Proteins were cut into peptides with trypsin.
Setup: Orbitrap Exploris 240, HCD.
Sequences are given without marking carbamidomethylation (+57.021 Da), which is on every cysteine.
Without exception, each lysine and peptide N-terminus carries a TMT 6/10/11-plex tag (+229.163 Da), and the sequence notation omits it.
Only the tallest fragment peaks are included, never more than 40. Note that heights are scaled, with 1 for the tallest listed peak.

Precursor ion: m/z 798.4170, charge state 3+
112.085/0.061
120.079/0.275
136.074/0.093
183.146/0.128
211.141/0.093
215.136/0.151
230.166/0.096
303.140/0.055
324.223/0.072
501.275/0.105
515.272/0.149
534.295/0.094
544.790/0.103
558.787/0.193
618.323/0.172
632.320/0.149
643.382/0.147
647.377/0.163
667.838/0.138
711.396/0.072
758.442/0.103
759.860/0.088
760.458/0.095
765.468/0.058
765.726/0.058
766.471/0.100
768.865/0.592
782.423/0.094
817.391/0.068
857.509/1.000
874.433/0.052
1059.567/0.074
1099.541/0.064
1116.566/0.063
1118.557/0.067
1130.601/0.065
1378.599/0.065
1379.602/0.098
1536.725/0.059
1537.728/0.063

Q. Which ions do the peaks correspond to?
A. y7 (857.51), b12^2 (768.87), imm(F) (120.08), b8^2 (558.79), y5 (647.38), y2 (215.14), b9^2 (632.32), b7^2 (515.27), int PILYR (643.38), b10^2 (667.84), int PI-28 (183.15), whole tag (230.17), y6 (760.46), y4 (534.30), b5-17 (782.42), int PI (211.14), imm(Y) (136.07), b12-18^2 (759.86), y9 (1059.57), int PIL (324.22), b13^2 (817.39), y10 (1130.60), b8-17 (1099.54), b8 (1116.57), b12+i (1537.73), imm(R-17) (112.09), b12 (1536.73)

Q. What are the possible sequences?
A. {"NVREATESFASDPILYRPV": 0.99}

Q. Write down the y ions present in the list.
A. y2, y4, y5, y6, y7, y9 and y10.

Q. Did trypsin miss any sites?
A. 1 left uncut: after R3.